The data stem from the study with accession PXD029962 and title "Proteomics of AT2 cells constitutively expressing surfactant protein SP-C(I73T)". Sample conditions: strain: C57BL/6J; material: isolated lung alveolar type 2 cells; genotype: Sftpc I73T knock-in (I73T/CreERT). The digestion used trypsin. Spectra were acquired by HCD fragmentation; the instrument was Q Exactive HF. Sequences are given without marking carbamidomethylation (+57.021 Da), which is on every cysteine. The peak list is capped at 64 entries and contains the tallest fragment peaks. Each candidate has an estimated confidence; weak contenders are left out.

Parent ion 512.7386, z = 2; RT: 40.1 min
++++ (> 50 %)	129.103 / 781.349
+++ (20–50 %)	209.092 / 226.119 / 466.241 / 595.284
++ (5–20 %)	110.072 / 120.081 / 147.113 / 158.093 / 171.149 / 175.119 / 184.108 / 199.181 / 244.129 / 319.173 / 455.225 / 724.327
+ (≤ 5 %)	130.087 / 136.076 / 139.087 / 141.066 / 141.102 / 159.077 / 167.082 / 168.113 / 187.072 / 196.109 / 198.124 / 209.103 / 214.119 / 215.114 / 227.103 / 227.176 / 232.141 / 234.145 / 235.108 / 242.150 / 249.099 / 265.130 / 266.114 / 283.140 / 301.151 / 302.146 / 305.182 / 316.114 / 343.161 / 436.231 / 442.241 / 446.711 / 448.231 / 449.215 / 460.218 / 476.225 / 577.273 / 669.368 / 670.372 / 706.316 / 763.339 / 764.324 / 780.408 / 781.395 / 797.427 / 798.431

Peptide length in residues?
A total of 9 residues.

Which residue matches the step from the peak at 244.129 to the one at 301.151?
The gap is 57.022, which matches glycine (G), residue mass 57.021.

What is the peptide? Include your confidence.
DKGEEFSGR, secure

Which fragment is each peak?
781.349 y7; 595.284 y5; 466.241 y4; 226.119 b2-H2O; 724.327 y6; 175.119 y1; 120.081 imm(F); 158.093 y1-NH3; 319.173 y3; 455.225 y8^2; 244.129 b2; 763.339 y7-H2O; 302.146 y3-NH3; 187.072 internal GE; 577.273 y5-H2O; 227.103 b2-NH3; 316.114 internal GEE; 283.140 b3-H2O; 159.077 internal GE-CO; 764.324 y7-NH3; 232.141 y2; 449.215 y4-NH3; 301.151 b3; 448.231 y4-H2O; 215.114 y2-NH3; 235.108 internal FS; 446.711 y8-NH3^2

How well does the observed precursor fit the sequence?
Compared with the calculated m/z (512.7383), the error amounts to +0.5 ppm.